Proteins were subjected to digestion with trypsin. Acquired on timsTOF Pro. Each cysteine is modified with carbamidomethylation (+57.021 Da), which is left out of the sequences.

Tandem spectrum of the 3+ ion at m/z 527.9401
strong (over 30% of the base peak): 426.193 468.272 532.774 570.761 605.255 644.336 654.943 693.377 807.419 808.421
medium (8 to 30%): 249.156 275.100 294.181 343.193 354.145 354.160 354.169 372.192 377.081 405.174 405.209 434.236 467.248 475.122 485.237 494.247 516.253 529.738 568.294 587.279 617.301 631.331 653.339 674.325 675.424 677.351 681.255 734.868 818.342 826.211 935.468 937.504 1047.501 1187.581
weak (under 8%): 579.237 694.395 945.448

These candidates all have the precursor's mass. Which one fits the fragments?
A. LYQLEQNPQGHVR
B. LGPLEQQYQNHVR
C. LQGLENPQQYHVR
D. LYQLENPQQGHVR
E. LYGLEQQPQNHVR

The answer is A, LYQLEQNPQGHVR. The matched b and y ions number 8 for A, 2 for B, 1 for C, 6 for D and 3 for E.

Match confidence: 0.99
Marked peaks:
a2 249.156
b3 405.209
y4 468.272
int LEQN 485.237
y9++ 532.774
y11-H2O++ 644.336
y11++ 653.339
y6 693.377
y12++ 734.868
y7 807.419
y8 935.468
y9-NH3 1047.501